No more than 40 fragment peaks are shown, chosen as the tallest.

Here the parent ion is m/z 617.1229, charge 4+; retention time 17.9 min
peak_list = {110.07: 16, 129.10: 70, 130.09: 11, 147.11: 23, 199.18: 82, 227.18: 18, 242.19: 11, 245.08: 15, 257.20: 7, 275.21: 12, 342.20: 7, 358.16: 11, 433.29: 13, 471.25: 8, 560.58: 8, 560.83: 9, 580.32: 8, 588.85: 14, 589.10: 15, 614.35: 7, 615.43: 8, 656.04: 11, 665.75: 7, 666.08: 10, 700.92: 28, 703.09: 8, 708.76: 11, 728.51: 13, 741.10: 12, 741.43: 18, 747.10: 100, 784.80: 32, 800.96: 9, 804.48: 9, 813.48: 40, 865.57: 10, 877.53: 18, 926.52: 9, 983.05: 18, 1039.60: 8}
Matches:
1. IIDELKKPQPTISHHLNILKK (prob. 99%)
Modified residues: none | Formula: C113H193N31O30 | Calculated mass: 2464.4530 Da | Error: +3.9 ppm | Backbone bonds with an ion: 13 of 20 | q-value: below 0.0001 | Taxon: Methanococcus maripaludis | Precursor neutral mass: 2464.462 Da
Annotation: 110.07 = imm. H; 129.10 = y1-H2O; 130.09 = y1-NH3; 147.11 = y1; 199.18 = a2; 227.18 = b2; 242.19 = int(LK); 245.08 = int(DE); 257.20 = y2-H2O; 275.21 = y2; 342.20 = b3; 358.16 = int(IDE); 433.29 = y7^2; 471.25 = b4; 560.58 = y19^4; 560.83 = y19^4+i; 588.85 = y20^4; 589.10 = y20^4+i; 665.75 = y17^3; 700.92 = y12^2; 708.76 = y18^3; 728.51 = y6; 747.10 = y19^3; 784.80 = y20^3; 800.96 = b14^2; 804.48 = y14-H2O^2; 813.48 = y14^2; 865.57 = y7; 877.53 = y15^2; 983.05 = b17^2; 1039.60 = b18^2

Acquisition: The study covers Nitratidesulfovibrio vulgaris str. Hildenborough and Methanococcus maripaludis S2. Sample details: treatment: monoculture; material: whole cells; medium: CCMA medium, anaerobic, 37 °C; time: stationary phase. Proteins were cut into peptides with trypsin. Setup: Orbitrap Exploris 480, HCD.